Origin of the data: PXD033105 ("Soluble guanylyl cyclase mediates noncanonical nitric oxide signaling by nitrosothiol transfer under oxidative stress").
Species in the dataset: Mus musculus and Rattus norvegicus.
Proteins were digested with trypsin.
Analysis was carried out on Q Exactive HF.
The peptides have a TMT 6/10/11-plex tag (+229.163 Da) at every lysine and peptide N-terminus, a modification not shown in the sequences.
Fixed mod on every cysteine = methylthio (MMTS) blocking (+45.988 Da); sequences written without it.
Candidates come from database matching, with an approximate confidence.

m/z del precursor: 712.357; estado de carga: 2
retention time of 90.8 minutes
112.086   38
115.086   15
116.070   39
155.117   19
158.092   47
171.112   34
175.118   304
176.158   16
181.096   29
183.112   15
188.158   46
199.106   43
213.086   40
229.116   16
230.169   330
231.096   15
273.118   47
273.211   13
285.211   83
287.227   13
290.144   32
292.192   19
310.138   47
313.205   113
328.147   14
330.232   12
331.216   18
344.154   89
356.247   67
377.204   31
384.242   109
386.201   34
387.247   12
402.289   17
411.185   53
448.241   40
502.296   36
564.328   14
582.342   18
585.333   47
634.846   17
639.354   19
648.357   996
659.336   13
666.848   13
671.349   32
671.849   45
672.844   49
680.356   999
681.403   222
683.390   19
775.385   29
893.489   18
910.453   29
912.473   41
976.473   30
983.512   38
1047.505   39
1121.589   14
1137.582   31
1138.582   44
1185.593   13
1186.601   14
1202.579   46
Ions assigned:
| m/z | ion |
|---|---|
| 112.09 | imm(R-NH3) |
| 158.09 | y1-NH3 |
| 175.12 | y1 |
| 230.17 | intact tag |
| 273.12 | y2-NH3 |
| 290.14 | y2 |
| 377.20 | b1 |
| 384.24 | b2-CH4SO |
| 386.20 | y3-NH3 |
| 448.24 | b2 |
| 502.30 | y4 |
| 582.34 | b4-CH4SO |
| 585.33 | y5-CH4SO |
| 680.36 | precursor-CH4SO²⁺ |
| 775.39 | b5 |
| 912.47 | y8-CH4SO |
| 976.47 | y8 |
| 983.51 | y9-CH4SO |
| 1047.51 | y9 |
| 1185.59 | b9-CH4SO |
| 1186.60 | b9-CH4SO 13C |
Suggested sequence: M[Oxidation]APTEM[Oxidation]VLDR (60%); M[Oxidation]APTEM[Oxidation]VIDR (30%)
Measured neutral mass: 1422.699 Da